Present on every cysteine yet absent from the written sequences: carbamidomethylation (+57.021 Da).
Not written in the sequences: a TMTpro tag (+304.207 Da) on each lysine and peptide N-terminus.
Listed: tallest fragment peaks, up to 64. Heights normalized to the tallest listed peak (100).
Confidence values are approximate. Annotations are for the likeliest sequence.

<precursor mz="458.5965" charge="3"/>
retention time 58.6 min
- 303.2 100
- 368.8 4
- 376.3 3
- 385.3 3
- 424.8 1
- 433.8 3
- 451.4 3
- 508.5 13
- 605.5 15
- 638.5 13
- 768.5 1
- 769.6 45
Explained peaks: 451.4 (y(1) +K), 508.5 (y(2) +G), 605.5 (y(3) +P), 303.2 (y(3)++), 368.8 (y(4)++ +M), 638.5 (b(3) +FAD), 769.6 (b(4) +M), 385.3 (b(4)++), 433.8 (b(5)++ +P), 376.3 (b(4)-H2O++)
Sequence: FADMPGK (prob. 0.99)
Calculated monoisotopic mass: 1372.7670 Da | Precursor error: +0.5 ppm | Explained intensity: 99% | Backbone bonds with an ion: 4 of 6 | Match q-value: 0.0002 | Protein: WW domain-binding protein 11 (WBP11, Q9Y2W2) | Order not fixed by the main ion series: F1-D3

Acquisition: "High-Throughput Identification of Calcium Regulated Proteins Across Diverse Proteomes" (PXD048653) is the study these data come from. Origin (species): Homo sapiens. HEK293T lysate mixed with EGTA, CaCl2, MgCl2 or both, heated 42-62 °C, soluble fraction collected; reduced, alkylated, SP3 cleanup, LysC/trypsin digestion, TMTpro labelling, fractionation; Orbitrap Eclipse LC-MS/MS. Protease: trypsin. The instrument was Orbitrap Eclipse, and the fragmentation method was CID. Fragment m/z values are accurate only to about 0.5.